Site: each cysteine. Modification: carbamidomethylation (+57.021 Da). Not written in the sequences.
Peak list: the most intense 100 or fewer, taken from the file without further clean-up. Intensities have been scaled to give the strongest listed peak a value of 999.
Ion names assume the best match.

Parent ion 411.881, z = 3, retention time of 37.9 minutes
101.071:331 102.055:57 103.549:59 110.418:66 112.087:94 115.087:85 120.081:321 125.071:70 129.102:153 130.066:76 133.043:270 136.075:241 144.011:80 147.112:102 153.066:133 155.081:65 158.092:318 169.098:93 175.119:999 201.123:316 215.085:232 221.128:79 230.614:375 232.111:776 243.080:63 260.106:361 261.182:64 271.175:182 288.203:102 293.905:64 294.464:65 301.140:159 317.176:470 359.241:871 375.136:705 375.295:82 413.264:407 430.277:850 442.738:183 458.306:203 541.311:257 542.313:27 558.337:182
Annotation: y1 +R = 175.119, y2 +I = 288.203, y3 +A = 359.241, y4 +A = 430.277, y5 +Q = 558.337, b2 +CV = 260.106, b3 +D = 375.136, y1-NH3 = 158.092, y2-NH3 = 271.175, y5-NH3 = 541.311, a1 = 133.043, a2 = 232.111, IS internal = 201.123, imm Q = 101.071, imm R-NH3 = 112.087, y5-NH3 isotope = 542.313
Peptide: CVDISTQAAIR [0.75]; alternatively CVDISTQAALR [0.25]
Precursor neutral mass: 1232.621 Da

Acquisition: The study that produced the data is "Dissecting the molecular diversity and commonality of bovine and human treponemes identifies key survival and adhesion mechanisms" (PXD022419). Conditions of this sample: material: cell pellet. Protein cleavage by trypsin. Acquired on Q Exactive.